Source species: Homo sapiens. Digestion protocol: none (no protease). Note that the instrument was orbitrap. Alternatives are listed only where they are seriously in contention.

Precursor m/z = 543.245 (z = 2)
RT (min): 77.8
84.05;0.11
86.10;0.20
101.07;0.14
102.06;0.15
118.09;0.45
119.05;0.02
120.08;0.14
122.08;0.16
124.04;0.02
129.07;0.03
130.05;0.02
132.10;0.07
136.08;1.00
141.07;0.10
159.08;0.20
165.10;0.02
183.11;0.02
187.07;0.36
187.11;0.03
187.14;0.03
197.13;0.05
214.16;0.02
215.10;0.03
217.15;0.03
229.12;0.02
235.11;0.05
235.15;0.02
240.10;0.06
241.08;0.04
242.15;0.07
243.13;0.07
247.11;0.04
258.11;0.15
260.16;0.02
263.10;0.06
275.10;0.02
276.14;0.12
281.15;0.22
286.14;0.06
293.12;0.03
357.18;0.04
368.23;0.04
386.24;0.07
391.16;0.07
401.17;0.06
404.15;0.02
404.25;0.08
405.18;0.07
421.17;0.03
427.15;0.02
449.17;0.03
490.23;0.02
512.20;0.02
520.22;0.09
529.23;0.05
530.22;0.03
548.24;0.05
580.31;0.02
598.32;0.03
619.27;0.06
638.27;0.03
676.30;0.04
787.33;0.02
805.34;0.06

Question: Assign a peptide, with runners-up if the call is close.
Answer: {"GEVDFQEYV": 0.99}

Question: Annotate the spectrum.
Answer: 84.05 = imm. E-H2O | 101.07 = imm. Q | 102.06 = imm. E | 118.09 = y1+ | 120.08 = imm. F | 136.08 = imm. Y | 159.08 = a2+ | 187.07 = b2+ | 187.11 = internal VD-CO | 215.10 = internal VD | 229.12 = internal EV | 235.11 = internal DF-CO | 240.10 = internal QE-H2O | 258.11 = internal QE | 263.10 = internal DF | 275.10 = internal EY-H2O | 276.14 = internal FQ | 281.15 = y2+ | 286.14 = b3+ | 293.12 = internal EY | 391.16 = internal DFQ | 401.17 = b4+ | 405.18 = internal FQE | 421.17 = internal QEY | 490.23 = internal VDFQ | 548.24 = b5+ | 676.30 = b6+ | 787.33 = b7-H2O+ | 805.34 = b7+

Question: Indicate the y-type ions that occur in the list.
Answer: y1 and y2.